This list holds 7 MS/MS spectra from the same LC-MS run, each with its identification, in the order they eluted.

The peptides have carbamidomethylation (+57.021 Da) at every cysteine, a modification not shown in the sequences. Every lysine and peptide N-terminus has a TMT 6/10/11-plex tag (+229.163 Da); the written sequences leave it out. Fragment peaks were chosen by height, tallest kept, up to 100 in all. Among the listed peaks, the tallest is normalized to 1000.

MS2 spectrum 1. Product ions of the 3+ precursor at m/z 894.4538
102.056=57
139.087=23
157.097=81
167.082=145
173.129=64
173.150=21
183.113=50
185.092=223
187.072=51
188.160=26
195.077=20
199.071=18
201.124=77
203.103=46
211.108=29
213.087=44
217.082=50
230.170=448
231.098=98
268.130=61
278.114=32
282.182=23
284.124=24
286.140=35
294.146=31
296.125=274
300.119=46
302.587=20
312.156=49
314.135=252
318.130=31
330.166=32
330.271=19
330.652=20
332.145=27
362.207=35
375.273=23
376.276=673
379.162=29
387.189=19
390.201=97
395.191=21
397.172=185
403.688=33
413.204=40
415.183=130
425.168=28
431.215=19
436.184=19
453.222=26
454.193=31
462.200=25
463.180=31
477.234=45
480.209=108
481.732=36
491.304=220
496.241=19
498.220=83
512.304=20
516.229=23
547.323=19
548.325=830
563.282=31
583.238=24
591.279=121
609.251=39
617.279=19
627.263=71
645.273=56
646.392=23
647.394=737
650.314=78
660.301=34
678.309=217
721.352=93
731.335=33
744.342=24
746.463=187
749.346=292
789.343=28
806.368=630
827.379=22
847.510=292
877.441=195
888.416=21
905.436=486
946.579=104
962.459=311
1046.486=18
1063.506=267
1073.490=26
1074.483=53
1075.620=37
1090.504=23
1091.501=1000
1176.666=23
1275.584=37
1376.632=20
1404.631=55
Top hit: CSNSAGVGEPSETTEVTVVGDK
Est. probability: 0.99
Labelled peaks:
ion	m/z
Imm-E	102.056
internal-GV	157.097
internal-PS-H2O	167.082
internal-VT-CO	173.129
internal-VT-H2O	183.113
internal-PS	185.092
internal-GE	187.072
internal-SE-H2O	199.071
internal-VT	201.124
internal-TT	203.103
internal-ET-H2O	213.087
internal-SE	217.082
whole tag	230.170
internal-ET	231.098
internal-VGE-H2O	268.130
internal-GEP	284.124
internal-VGE	286.140
internal-EPS-H2O	296.125
internal-SET-H2O	300.119
internal-TEV-H2O	312.156
internal-EPS	314.135
internal-SET	318.130
internal-TEV	330.166
internal-ETT	332.145
a1	362.207
y1	376.276
b1	390.201
internal-PSET	415.183
internal-TTEV	431.215
b2	477.234
y2	491.304
internal-PSETT	516.229
y3	548.325
a3	563.282
b3	591.279
internal-PSETTE	645.273
y4	647.394
a4	650.314
b4-H2O	660.301
b4	678.309
a5	721.352
b5-H2O	731.335
y5	746.463
b5	749.346
b6-NH3	789.343
b6	806.368
y6	847.510
a7	877.441
b7-NH3	888.416
b7	905.436
y7	946.579
b8	962.459
a9	1063.506
b9-H2O	1073.490
b9-NH3	1074.483
y8	1075.620
b9	1091.501
y9	1176.666
b11	1275.584
a12	1376.632
b12	1404.631

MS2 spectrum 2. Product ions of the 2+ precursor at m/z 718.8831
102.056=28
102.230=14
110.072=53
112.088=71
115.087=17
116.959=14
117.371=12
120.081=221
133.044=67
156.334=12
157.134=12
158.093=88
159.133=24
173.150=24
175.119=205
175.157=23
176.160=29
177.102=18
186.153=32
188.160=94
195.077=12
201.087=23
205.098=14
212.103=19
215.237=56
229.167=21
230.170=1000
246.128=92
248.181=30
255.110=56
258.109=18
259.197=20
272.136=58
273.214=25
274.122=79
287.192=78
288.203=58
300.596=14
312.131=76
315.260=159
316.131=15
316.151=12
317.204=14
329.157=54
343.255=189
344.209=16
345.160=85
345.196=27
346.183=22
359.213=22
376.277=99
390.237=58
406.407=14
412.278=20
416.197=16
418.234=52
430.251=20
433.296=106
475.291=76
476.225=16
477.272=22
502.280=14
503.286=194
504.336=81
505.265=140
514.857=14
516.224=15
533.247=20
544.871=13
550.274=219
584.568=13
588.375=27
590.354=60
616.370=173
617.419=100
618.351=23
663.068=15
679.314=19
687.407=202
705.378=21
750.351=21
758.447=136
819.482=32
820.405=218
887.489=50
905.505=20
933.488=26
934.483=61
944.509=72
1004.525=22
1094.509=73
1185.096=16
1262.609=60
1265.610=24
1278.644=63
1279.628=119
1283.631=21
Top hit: LCLAAEGFGNR
Est. probability: 0.99
Labelled peaks:
ion	m/z
Imm-E	102.056
Imm-R-NH3	112.088
Imm-F	120.081
Imm-C(cam)	133.044
y1-NH3	158.093
y1	175.119
whole tag	230.170
internal-AEG	258.109
y2-NH3	272.136
a1	315.260
y3-NH3	329.157
b1	343.255
internal-CLA	345.160
y3	346.183
internal-CLAA	416.197
a2	475.291
y4-NH3	476.225
b2	503.286
y5-NH3	533.247
y5	550.274
a3	588.375
b3	616.370
y6	679.314
b4	687.407
y7	750.351
b5	758.447
b6	887.489
y9	934.483
b7	944.509
y10	1094.509
Likely co-fragmented peptide: GMSISDLAGK [z=2] - y1 376.277, b2 418.234, y2 433.296, y3 504.336, b3 505.265, y4 617.419, b4 618.351, b5 705.378, y6 819.482, b6 820.405, b7 933.488, b8 1004.525

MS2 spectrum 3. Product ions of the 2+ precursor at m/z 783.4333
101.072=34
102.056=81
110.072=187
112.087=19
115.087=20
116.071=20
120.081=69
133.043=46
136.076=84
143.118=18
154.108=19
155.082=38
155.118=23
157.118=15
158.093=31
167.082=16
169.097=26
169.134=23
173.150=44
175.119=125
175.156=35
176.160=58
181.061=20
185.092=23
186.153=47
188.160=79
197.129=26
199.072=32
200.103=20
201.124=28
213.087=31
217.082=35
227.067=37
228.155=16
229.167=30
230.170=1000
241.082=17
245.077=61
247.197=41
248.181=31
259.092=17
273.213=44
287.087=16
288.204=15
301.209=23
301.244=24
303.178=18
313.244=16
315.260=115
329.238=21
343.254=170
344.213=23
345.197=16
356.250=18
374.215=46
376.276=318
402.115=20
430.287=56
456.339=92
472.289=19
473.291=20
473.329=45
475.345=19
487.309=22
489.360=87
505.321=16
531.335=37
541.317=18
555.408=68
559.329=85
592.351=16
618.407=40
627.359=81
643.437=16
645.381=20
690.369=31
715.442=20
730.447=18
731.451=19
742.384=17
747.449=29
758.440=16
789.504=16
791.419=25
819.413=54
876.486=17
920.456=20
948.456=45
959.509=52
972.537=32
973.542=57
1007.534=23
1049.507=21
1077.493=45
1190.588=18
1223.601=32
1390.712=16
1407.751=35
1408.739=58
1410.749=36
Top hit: ISEMEEELK
Est. probability: 0.99
Labelled peaks:
ion	m/z
Imm-E	102.056
whole tag	230.170
a1	315.260
b1	343.254
y1	376.276
b2	430.287
y2	489.360
a3	531.335
b3-H2O	541.317
b3	559.329
y3	618.407
b4	690.369
y4	747.449
a5	791.419
b5	819.413
y5	876.486
a6	920.456
b6	948.456
y6	1007.534
a7	1049.507
b7	1077.493
b8	1190.588
y8	1223.601

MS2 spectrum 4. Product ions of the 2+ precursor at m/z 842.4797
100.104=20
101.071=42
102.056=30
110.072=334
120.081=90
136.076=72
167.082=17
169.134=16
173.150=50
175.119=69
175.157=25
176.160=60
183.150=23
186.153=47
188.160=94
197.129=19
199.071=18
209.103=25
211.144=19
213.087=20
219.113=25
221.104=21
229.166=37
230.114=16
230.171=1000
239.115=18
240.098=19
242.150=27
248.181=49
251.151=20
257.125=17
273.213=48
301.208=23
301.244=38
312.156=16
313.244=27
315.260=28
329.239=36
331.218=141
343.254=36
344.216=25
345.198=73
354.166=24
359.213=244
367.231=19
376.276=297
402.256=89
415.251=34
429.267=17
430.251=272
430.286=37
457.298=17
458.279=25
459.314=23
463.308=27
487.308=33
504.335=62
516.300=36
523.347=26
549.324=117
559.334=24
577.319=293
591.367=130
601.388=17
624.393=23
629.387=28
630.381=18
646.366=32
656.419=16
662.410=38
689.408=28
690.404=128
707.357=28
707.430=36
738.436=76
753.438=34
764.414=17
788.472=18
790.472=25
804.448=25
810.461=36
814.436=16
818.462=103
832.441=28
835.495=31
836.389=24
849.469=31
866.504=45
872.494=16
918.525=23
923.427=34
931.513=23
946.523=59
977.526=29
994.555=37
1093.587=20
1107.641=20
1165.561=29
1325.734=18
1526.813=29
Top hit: EAFLQQFSQK
Est. probability: 0.99
Labelled peaks:
ion	m/z
Imm-Q	101.071
Imm-E	102.056
Imm-F	120.081
whole tag	230.171
a1	331.218
b1	359.213
y1	376.276
a2	402.256
b2	430.251
y2-NH3	487.308
y2	504.335
a3	549.324
b3	577.319
y3	591.367
a4	662.410
b4	690.404
y4	738.436
a5	790.472
b5	818.462
y5-NH3	849.469
a6	918.525
b6	946.523
y6-NH3	977.526
y6	994.555
b7	1093.587
y7	1107.641
y9	1325.734

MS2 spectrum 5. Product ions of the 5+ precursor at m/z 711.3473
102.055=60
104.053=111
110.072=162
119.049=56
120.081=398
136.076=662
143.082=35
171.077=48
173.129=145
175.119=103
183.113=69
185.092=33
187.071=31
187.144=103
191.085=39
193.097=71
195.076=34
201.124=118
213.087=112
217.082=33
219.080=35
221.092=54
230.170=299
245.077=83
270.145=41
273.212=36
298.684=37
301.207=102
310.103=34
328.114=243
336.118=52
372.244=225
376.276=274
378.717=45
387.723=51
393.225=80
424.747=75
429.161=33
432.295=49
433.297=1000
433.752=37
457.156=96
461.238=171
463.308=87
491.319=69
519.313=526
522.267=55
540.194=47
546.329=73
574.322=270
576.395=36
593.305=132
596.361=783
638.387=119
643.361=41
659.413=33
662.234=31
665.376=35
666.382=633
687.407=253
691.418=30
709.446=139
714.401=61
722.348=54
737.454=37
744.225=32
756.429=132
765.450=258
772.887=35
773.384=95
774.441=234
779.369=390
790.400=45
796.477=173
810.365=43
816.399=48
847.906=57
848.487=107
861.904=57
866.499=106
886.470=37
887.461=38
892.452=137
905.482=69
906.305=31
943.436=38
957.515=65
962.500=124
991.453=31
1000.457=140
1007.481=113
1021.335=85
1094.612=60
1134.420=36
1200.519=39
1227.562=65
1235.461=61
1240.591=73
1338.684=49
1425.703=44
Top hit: AAFFVTLDEDSHCYNPDDETSLSLYGK
Est. probability: 0.99
Labelled peaks:
ion	m/z
Imm-E	102.055
Imm-H	110.072
Imm-F	120.081
Imm-Y	136.076
internal-VT-CO	173.129
internal-VT-H2O	183.113
internal-PD-CO	185.092
internal-YG-CO	193.097
internal-VT	201.124
internal-PD	213.087
internal-DE-CO	217.082
internal-YG	221.092
whole tag	230.170
internal-DE	245.077
a1	273.212
y3²⁺	298.684
b1	301.207
internal-PDD	328.114
b2	372.244
y1	376.276
y2	433.297
internal-PDDE	457.156
a3	491.319
b3	519.313
y3	596.361
a4	638.387
b4	666.382
y4	709.446
a5	737.454
b5	765.450
b12-H2O²⁺	772.887
y5	796.477
b6-H2O	848.487
b13²⁺	861.904
b6	866.499
b14²⁺	943.436
b15-H2O²⁺	991.453
b15²⁺	1000.457
b8	1094.612
b10	1338.684
b11	1425.703
Likely co-fragmented peptide: ACLISMGYDLGEAEFAR [z=3] - y1 175.119, y3 393.225, b2 461.238, y4 522.267, b3 574.322, y5 593.305, b4 687.407, y6 722.348, b5 774.441, y7 779.369, y8 892.452, b6 905.482, b7 962.500, y9 1007.481, y11 1227.562, b9 1240.591

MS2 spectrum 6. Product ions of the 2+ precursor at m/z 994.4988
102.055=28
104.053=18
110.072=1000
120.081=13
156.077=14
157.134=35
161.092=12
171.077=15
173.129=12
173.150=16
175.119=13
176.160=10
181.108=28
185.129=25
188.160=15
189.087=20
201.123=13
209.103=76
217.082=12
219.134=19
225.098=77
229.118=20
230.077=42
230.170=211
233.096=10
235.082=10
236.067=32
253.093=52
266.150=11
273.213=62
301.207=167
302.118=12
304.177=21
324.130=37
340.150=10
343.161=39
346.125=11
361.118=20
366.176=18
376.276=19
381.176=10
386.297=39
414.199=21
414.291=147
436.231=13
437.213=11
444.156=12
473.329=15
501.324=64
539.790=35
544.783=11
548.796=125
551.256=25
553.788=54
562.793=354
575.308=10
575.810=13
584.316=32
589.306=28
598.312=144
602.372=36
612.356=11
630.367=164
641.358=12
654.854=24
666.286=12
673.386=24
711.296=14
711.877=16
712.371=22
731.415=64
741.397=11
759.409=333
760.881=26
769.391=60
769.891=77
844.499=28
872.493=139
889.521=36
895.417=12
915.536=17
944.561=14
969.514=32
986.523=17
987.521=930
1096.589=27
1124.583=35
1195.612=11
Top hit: AISEELDHALNDMTSI
Est. probability: 0.99
Labelled peaks:
ion	m/z
Imm-E	102.055
Imm-M	104.053
Imm-H	110.072
internal-AL-CO	157.134
internal-TS-CO	161.092
internal-TS-H2O	171.077
internal-HA-CO	181.108
internal-AL	185.129
internal-TS	189.087
y2-H2O	201.123
internal-HA	209.103
internal-SE	217.082
y2	219.134
internal-DH-CO	225.098
internal-LD	229.118
internal-ND	230.077
whole tag	230.170
internal-MT	233.096
internal-DH	253.093
a1	273.213
b1	301.207
internal-DHA	324.130
internal-LND	343.161
internal-SEE	346.125
internal-NDM	361.118
internal-LDH	366.176
a2	386.297
internal-ALND	414.199
b2	414.291
internal-HALN	436.231
internal-LDHA	437.213
a3	473.329
b3	501.324
b8-H2O²⁺	553.788
b8²⁺	562.793
b9-H2O²⁺	589.306
b9²⁺	598.312
a4	602.372
b4-H2O	612.356
b4	630.367
b10²⁺	654.854
b11²⁺	711.877
a5	731.415
b5-H2O	741.397
b5	759.409
b12-NH3²⁺	760.881
b12²⁺	769.391
b12²⁺+i	769.891
a6	844.499
b6	872.493
b7-H2O	969.514
b7	987.521
a8	1096.589
b8	1124.583
b9	1195.612

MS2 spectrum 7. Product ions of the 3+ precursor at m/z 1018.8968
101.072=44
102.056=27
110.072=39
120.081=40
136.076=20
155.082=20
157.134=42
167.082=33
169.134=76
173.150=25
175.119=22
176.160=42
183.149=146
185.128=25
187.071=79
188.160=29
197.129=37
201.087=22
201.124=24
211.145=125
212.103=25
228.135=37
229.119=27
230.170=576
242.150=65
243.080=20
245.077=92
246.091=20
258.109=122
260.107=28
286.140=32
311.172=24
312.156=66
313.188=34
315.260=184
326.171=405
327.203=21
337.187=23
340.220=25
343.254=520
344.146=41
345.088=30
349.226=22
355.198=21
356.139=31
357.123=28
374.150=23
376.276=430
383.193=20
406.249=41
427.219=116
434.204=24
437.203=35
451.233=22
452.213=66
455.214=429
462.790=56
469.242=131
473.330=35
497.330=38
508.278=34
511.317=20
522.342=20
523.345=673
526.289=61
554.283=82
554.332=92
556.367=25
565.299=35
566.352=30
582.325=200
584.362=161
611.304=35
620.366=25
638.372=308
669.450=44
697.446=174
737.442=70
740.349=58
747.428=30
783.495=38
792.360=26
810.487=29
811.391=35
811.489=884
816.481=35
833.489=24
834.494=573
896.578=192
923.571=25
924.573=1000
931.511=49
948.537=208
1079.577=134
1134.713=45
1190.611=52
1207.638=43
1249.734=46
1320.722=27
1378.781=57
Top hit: IPGSINIPLDEVGEALQMNPVDFK
Est. probability: 0.99
Labelled peaks:
ion	m/z
Imm-Q	101.072
Imm-E	102.056
Imm-F	120.081
internal-PG	155.082
internal-AL-CO	157.134
internal-PV-CO	169.134
internal-IP-CO	183.149
internal-AL	185.128
internal-GE	187.071
internal-PV	197.129
internal-EA	201.087
internal-SI	201.124
internal-IP	211.145
internal-NP	212.103
internal-IN	228.135
internal-LD	229.119
whole tag	230.170
internal-LQ	242.150
internal-DE	245.077
internal-MN	246.091
internal-GEA	258.109
internal-QM	260.107
internal-EVG	286.140
internal-NPV	311.172
internal-PVD	312.156
internal-ALQ	313.188
a1	315.260
internal-PLD	326.171
b1	343.254
internal-DEV	344.146
internal-PGSI	355.198
internal-QMN	374.150
y1	376.276
internal-PLDE	455.214
internal-PGSIN	469.242
b3	497.330
y2	523.345
internal-PLDEV	554.283
a4	556.367
b4-H2O	566.352
internal-PGSINI	582.325
b4	584.362
internal-PLDEVG	611.304
y3-H2O	620.366
y3	638.372
a5	669.450
b5	697.446
y4	737.442
a6	783.495
b6	811.489
y5-H2O	816.481
y5	834.494
a7	896.578
b7	924.573
y6-NH3	931.511
y6	948.537
y7	1079.577
b9	1134.713
y8-NH3	1190.611
y8	1207.638
b10	1249.734
y9	1320.722
b11	1378.781

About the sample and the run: This one is from Mus musculus. Experimental condition: material: skeletal muscle. The digesting enzyme was trypsin. For these measurements the instrument was Q Exactive HF.